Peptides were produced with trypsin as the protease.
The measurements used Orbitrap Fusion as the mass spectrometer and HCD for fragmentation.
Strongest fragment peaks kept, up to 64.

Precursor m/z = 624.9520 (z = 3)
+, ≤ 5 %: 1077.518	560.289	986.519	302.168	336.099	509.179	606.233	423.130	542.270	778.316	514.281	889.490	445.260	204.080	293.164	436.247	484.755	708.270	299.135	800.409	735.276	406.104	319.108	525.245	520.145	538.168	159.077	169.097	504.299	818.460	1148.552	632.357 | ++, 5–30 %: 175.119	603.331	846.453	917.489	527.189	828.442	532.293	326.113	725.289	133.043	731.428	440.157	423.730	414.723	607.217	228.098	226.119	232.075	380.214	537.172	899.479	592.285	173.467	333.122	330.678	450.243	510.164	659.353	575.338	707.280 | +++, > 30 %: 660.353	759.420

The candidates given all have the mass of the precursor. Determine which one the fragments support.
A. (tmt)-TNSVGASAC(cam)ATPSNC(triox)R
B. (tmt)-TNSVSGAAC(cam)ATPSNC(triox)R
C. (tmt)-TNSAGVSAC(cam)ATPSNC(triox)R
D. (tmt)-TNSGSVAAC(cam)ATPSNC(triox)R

C, which is (tmt)-TNSAGVSAC(cam)ATPSNC(triox)R. How many b and y ions does each candidate match? 12 for A, 11 for B, 14 for C and 11 for D.

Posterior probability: 90%
Ion assignments: {"b5": 660.353, "b6": 759.420, "y1": 175.119, "b4": 603.331, "b7": 846.453, "b8": 917.489, "y4": 527.189, "b7-H2O": 828.442, "b3": 532.293, "y2": 326.113, "y6": 725.289, "imm(C(cam))": 133.043, "a6": 731.428, "y3": 440.157, "y5-NH3": 607.217, "int. AC(cam)": 232.075, "b8-H2O": 899.479, "int. C(cam)AT": 333.122, "y4-NH3": 510.164, "a4": 575.338, "y6-H2O": 707.280, "b9": 1077.518, "y4-H2O": 509.179, "y5-H2O": 606.233, "y3-NH3": 423.130, "y7-H2O": 778.316, "b3-H2O": 514.281, "a8": 889.490, "b2": 445.260, "int. AC(cam)-CO": 204.080, "int. PSN": 299.135, "int. SAC(cam)": 319.108, "int. SA": 159.077, "a3": 504.299, "a7": 818.460, "b10": 1148.552, "a5": 632.357}